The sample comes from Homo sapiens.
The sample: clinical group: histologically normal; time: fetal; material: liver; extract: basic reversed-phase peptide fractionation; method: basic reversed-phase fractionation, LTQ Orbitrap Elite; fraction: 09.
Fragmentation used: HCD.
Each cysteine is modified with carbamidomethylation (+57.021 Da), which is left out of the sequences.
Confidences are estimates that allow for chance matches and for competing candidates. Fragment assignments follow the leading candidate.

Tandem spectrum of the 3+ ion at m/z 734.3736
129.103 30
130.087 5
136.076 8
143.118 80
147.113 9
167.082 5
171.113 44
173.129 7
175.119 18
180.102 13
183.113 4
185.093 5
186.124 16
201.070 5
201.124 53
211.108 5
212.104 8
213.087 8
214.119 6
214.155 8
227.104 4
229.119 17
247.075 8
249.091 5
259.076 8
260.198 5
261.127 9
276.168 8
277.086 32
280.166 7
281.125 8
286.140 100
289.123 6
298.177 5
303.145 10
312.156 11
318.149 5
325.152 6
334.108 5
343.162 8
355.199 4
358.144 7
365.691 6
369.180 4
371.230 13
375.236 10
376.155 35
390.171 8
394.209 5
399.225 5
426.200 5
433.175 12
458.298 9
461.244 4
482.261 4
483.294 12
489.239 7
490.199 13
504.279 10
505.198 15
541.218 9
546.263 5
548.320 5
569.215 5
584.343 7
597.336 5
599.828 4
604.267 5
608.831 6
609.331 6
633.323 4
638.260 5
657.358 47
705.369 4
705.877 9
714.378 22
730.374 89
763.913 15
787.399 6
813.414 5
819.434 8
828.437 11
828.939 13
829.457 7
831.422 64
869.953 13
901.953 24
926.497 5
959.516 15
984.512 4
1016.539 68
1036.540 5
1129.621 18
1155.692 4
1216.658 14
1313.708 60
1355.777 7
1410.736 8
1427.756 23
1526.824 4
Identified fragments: 286.14 is b3, 730.37 is y6, 143.12 is a2, 1016.54 is y9, 831.42 is y7, 1313.71 is y12, 201.12 is internal SL, 657.36 is y12++, 171.11 is b2, 376.16 is internal DIM[Oxidation], 277.09 is internal M[Oxidation]E, 901.95 is y16++, 1427.76 is y13, 714.38 is y13++, 1129.62 is y10, 175.12 is y1, 229.12 is internal LD, 186.12 is internal GK, 505.20 is internal DIM[Oxidation]E, 959.52 is y8, 763.91 is y14++, 1216.66 is y11, 828.94 is y15++ isotope, 869.95 is y16-CH4SO++, 371.23 is a4, 490.20 is internal M[Oxidation]EVN, 483.29 is internal PSLGK, 828.44 is y15++, 504.28 is y4, 375.24 is y3, 261.13 is internal IM[Oxidation], 390.17 is internal IM[Oxidation]E, 212.10 is internal NP, 276.17 is y2, 343.16 is internal EVN, 1410.74 is y13-NH3, 819.43 is y15-H2O++, 259.08 is internal M[Oxidation]E-H2O, 489.24 is internal LDIM[Oxidation], 584.34 is internal PSLGKT, 173.13 is internal SL-CO, 280.17 is internal PSL-H2O, 325.15 is internal EVN-H2O, 214.12 is internal VN, 609.33 is y11++ isotope, 365.69 is y6++, 608.83 is y11++, 249.09 is internal M[Oxidation]E-CO, 298.18 is internal PSL, 185.09 is internal PS, 167.08 is internal PS-H2O, 813.41 is y7-H2O, 399.23 is b4, 546.26 is b5, 705.37 is y13-H2O++, 599.83 is y11-H2O++, 227.10 is internal PE, 633.32 is y5, 355.20 is internal PSLG, 1526.82 is y14, 183.11 is internal SL-H2O, 482.26 is b5-CH4SO
Suggested sequence: GLDIM[Oxidation]EVNPSLGKTPEEVTR
Match confidence: very strong
Other candidates: n/a
Mods: oxidation on M5
Chemical formula: C93H157N25O34S
Taxon: Homo sapiens